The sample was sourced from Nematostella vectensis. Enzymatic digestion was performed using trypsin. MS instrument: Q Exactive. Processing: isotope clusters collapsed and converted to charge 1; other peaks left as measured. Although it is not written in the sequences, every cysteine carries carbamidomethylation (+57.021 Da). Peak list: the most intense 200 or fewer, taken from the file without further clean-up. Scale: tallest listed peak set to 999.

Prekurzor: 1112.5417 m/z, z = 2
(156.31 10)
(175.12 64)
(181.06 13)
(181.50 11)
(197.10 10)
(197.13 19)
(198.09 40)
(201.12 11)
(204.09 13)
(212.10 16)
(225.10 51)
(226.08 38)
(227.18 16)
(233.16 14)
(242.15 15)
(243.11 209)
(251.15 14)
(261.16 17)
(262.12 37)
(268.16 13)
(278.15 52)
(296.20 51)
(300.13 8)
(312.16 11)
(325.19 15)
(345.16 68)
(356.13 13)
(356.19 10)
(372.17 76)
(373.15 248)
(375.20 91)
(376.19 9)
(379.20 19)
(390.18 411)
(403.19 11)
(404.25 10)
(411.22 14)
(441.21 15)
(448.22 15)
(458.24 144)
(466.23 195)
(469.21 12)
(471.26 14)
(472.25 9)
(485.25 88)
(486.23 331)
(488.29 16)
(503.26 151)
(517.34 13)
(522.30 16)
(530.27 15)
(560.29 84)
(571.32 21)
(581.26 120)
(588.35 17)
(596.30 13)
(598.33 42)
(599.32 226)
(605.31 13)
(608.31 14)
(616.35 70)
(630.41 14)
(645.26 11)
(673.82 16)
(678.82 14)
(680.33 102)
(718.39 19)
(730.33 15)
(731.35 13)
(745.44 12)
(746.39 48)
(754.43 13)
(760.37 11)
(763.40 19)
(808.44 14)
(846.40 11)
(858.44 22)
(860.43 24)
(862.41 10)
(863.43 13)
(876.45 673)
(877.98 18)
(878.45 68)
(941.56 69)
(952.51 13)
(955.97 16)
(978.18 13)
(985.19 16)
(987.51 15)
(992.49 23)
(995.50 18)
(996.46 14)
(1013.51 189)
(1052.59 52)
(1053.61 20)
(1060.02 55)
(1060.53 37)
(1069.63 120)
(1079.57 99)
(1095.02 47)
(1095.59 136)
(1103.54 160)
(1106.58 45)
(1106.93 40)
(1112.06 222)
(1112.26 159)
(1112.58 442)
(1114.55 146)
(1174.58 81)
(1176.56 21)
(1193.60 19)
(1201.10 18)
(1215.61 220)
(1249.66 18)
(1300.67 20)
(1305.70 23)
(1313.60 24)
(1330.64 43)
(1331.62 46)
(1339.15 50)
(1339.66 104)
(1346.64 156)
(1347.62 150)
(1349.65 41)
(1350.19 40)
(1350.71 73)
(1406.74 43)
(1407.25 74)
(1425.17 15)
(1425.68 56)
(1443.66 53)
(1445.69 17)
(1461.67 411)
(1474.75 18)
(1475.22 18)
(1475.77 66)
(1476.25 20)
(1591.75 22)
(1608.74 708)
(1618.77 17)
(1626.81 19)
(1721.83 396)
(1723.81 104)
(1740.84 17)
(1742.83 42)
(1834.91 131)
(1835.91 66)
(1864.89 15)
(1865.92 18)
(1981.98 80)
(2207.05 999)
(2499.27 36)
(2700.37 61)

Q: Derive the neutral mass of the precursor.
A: First m/z − 1.00728, then × 2: 2223.069 Da.

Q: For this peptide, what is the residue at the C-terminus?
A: Lysine [K].

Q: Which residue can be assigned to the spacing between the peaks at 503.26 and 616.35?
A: For a gap of 113.09, the match is leucine or isoleucine (L/I), with residue mass 113.08.

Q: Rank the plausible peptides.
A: QNFLLFDMTTHPVVDSTMK, probability 99%

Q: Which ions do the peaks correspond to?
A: 197.13 is int. PV, 225.10 is b2-H2O, 226.08 is b2-NH3, 227.18 is int. LL, 233.16 is int. FL-CO, 243.11 is b2, 261.16 is int. FL, 262.12 is int. NF, 278.15 is y2, 296.20 is int. PVV, 372.17 is b3-H2O, 373.15 is b3-NH3, 375.20 is int. NFL, 379.20 is y3, 390.18 is b3, 411.22 is int. PVVD, 448.22 is y4-H2O, 466.23 is y4, 485.25 is b4-H2O, 486.23 is b4-NH3, 488.29 is int. NFLL, 503.26 is b4, 581.26 is y5, 588.35 is a5, 598.33 is b5-H2O, 599.32 is b5-NH3, 608.31 is y11++, 616.35 is b5, 673.82 is y12++, 680.33 is y6, 746.39 is b6-NH3, 858.44 is y8-H2O, 860.43 is b7-H2O, 876.45 is y8, 878.45 is b7, 995.50 is y9-H2O, 1013.51 is y9, 1103.54 is p-H2O++, 1114.55 is y10, 1215.61 is y11, 1330.64 is b11-H2O, 1346.64 is y12, 1443.66 is y13-H2O, 1445.69 is b12, 1461.67 is y13, 1608.74 is y14, 1626.81 is b14-NH3, 1721.83 is y15, 1740.84 is b15-H2O, 1834.91 is y16, 1835.91 is y16 isotope, 1981.98 is y17

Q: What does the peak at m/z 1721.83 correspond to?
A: Peak at m/z 1721.83, assigned y15: the last 15 residues (LFDMTTHPVVDSTMK), charge 1+.

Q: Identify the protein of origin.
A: Golgi phosphoprotein 3 (NEMVEDRAFT_v1g181456, A7RSE7), residues 178 to 196.

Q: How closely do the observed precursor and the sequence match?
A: Theoretical m/z 1112.5425; mass error -0.7 ppm.